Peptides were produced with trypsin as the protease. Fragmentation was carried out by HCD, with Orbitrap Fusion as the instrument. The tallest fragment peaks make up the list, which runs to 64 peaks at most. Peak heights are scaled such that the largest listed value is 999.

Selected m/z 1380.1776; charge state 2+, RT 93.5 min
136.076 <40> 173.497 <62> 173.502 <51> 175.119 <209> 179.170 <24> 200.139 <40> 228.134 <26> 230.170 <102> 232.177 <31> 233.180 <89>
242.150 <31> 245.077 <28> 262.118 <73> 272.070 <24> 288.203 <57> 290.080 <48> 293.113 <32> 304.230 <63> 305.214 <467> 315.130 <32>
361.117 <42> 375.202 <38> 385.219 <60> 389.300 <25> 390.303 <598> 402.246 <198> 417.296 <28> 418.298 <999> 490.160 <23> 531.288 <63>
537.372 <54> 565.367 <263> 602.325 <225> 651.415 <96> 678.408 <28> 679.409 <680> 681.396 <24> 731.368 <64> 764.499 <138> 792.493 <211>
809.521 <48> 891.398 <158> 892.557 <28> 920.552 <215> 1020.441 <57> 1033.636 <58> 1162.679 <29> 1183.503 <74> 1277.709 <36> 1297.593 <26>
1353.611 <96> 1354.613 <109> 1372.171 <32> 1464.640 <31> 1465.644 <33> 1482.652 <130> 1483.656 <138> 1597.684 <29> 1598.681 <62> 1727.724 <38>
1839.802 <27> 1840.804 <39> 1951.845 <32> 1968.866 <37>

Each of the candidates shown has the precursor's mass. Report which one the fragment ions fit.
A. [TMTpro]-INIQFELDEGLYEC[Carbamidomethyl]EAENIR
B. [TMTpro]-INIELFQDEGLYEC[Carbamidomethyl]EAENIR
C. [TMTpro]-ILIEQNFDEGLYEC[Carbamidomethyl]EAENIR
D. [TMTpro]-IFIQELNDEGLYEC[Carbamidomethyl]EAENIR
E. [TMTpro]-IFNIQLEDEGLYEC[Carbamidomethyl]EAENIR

Answer: E

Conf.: 99%
Fragment assignments: 136.076 (immonium Y), 175.119 (y1), 200.139 (NI-CO internal), 228.134 (NI internal), 242.150 (IQ internal), 245.077 (ED internal), 262.118 (FN internal), 272.070 (EC[Carbamidomethyl]-H2O internal), 288.203 (y2), 290.080 (EC[Carbamidomethyl] internal), 293.113 (YE internal), 305.214 (intact tag), 315.130 (AEN internal), 361.117 (C[Carbamidomethyl]EA internal), 375.202 (FNI internal), 385.219 (y3-NH3), 390.303 (a1), 402.246 (y3), 418.298 (b1), 490.160 (EC[Carbamidomethyl]EA internal), 531.288 (y4), 537.372 (a2), 565.367 (b2), 602.325 (y5), 651.415 (a3), 679.409 (b3), 731.368 (y6), 764.499 (a4), 792.493 (b4), 891.398 (y7), 892.557 (a5), 920.552 (b5), 1020.441 (y8), 1033.636 (b6), 1162.679 (b7), 1183.503 (y9), 1277.709 (b8), 1353.611 (y11), 1354.613 (y11 isotope), 1464.640 (y12-H2O), 1465.644 (y12-H2O isotope), 1482.652 (y12), 1483.656 (y12 isotope), 1597.684 (y13), 1839.802 (y15), 1840.804 (y15 isotope)